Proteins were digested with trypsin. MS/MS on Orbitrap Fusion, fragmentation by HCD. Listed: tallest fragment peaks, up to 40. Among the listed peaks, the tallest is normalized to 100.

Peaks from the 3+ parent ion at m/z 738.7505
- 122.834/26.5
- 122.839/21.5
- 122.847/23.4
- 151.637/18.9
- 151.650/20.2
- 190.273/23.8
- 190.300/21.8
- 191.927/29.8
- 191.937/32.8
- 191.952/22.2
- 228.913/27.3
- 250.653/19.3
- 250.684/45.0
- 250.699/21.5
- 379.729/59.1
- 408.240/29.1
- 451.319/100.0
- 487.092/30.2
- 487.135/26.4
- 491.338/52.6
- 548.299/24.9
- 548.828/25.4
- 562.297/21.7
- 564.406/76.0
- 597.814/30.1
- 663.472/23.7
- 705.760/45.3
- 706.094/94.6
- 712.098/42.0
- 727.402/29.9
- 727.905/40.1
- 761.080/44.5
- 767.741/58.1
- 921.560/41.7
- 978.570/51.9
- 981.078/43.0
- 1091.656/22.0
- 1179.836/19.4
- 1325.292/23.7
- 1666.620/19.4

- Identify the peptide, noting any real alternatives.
  (+304.21)-DRLS(+79.97)GPLAVEEVLK(+304.21) [high, 99%]

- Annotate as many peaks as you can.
  y1 451.319
y2 564.406
y3 663.472
y5 921.560
y7 1091.656
b7++ 562.297
b8++ 597.814
b4-H3PO4++ 379.729
b5-H3PO4++ 408.240
b8-H3PO4++ 548.828
b11-H3PO4++ 727.402
prec-H3PO4+++ 706.094
b11-H3PO4++ iso1 727.905